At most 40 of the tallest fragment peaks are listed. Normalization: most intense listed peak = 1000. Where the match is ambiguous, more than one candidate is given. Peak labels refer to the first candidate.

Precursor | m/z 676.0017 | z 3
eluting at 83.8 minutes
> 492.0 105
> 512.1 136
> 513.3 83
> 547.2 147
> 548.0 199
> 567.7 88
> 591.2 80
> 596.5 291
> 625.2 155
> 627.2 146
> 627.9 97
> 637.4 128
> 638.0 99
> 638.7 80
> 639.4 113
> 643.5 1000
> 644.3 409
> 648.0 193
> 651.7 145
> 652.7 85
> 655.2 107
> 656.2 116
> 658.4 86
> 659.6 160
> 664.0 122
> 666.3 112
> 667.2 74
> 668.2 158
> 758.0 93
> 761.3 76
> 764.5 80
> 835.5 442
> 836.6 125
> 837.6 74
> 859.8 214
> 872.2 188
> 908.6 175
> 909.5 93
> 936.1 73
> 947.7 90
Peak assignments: 512.1 [y4] | 625.2 [y5] | 835.5 [y7] | 492.0 [y8^2+] | 591.2 [y10^2+] | 859.8 [y14^2+] | 908.6 [y15^2+] | 758.0 [b13^2+] | 872.2 [b15^2+] | 936.1 [b16^2+] | 643.5 [p-H3PO4^3+] | 836.6 [y7 13C]
Top candidate: LPPRVDS(ph)AQM(ox)PLILDQH
Reliability: very strong
PTMs: phosphorylation on S7 and oxidation on M10 | Elemental formula: C85H141N24O29PS | Calculated monoisotopic mass: 2024.9755 Da | Precursor mass error: +3.8 ppm | Explained intensity: 43% | Bond coverage: 9 of 16 | Protein's organism: Mus musculus | Precursor neutral mass: 2024.983 Da

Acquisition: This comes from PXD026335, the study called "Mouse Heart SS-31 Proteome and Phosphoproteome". Taxonomy: Mus musculus. Experimental condition: material: heart; extract: phosphopeptide enrichment (Fe-IMAC); method: LTQ Orbitrap Velos, CID ion trap MS/MS. Proteins were digested with trypsin. The method of fragmentation was CID. Expect fragment mass errors of up to 0.5 m/z.